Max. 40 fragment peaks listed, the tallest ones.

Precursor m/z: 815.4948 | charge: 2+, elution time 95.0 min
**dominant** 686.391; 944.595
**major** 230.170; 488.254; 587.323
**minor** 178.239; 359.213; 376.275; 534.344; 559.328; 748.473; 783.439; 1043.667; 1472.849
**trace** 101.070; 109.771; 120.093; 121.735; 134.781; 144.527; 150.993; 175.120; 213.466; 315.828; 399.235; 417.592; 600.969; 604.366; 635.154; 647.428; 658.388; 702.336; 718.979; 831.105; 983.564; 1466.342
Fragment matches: y1 +K(+229.16) (376.275), y3 +SA (534.344), y4 +I (647.428), y5 +T (748.473), y7 +PV (944.595), y8 +V (1043.667), b1 +(+229.16)-E (359.213), b2 +E (488.254), b3 +V (587.323), b4 +V (686.391), b5 +P (783.439), b7 +VT (983.564), a3 (559.328), tag ion (230.170)
Putative peptide: (+229.16)-EEVVPVTISAK(+229.16), almost certain
Calculated mass: 1628.9755 Da | Precursor error: -0.3 ppm | Matched intensity: 77% | Protein match: Acetyl-CoA acetyltransferase, mitochondrial (ACAT1, A0ABI7XE45) | Precursor neutral mass: 1628.975 Da | Cleavage: one end was not made by the enzyme | Residues whose order the peaks leave open: S9-A10

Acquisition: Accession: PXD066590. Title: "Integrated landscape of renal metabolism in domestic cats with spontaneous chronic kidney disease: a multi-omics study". Biological source: Felis catus. The sample: material: kidney medulla. The peptides result from digestion with trypsin. The instrument was Orbitrap Fusion Lumos.